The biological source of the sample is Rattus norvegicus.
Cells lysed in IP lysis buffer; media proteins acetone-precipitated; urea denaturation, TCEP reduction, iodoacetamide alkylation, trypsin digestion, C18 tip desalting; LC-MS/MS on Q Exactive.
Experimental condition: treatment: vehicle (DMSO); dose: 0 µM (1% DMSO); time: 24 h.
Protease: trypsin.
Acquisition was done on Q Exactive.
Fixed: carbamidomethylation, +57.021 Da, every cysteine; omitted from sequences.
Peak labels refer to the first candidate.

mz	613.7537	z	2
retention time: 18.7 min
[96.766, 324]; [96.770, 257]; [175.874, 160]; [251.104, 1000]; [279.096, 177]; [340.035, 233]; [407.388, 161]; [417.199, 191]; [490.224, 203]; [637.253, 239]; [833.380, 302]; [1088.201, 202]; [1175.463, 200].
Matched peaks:
mz,ion
251.104,a2
279.096,b2
417.199,y8++
637.253,y6
833.380,y8
First choice: DYDPVCGTDGK - 0.90
Mods: only the fixed ones; Calculated mass: 1225.4921 Da; Intensity explained: 52%; Cleavages seen: 3 of 10; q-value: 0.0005; Observed mass: 1225.493 Da; Residues whose order the peaks leave open: D1-Y2, P4-V5, C6-K11